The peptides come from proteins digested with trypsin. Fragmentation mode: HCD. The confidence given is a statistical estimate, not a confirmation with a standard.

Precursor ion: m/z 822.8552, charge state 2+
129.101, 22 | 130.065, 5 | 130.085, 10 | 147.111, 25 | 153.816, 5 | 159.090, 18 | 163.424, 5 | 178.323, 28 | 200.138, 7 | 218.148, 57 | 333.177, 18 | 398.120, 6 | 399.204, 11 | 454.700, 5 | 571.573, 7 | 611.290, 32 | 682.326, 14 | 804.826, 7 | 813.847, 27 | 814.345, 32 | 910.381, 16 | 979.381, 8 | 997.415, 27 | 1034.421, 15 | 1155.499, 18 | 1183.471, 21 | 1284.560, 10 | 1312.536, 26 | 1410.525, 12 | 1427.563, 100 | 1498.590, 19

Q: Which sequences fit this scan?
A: RNQPDAC[Nethylmaleimide]SWEDAK
Match probability: 99%
Alternatives: nothing close

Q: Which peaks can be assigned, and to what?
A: 147.111 = y1, 218.148 = y2, 333.177 = y3, 1034.421 = y8, 399.204 = b3, 611.290 = b5, 682.326 = b6, 910.381 = b7, 997.415 = b8, 1183.471 = b9, 1312.536 = b10, 1427.563 = b11, 1498.590 = b12, 129.101 = y1-H2O, 130.085 = y1-NH3, 200.138 = y2-H2O, 1410.525 = b11-NH3, 1155.499 = a9, 813.847 = parent-H2O 2+, 814.345 = parent-NH3 2+, 159.090 = W immonium

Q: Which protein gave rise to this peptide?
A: FGENESH: predicted gene_2.151 protein (FGENESH: predicted gene_2.151, A0A0K3CD60, Rhodotorula toruloides), residues 139 to 151; number of other genes with the same peptide: 3.

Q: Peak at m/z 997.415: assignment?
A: At m/z 997.415 the ion is b8, which denotes the first 8 residues (RNQPDACS), charge 1+.

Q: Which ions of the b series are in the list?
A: b3, b5, b6, b7, b8, b9, b10, b11 and b12.

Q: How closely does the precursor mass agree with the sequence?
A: m/z (calc) = 822.8572; error = -2.4 ppm.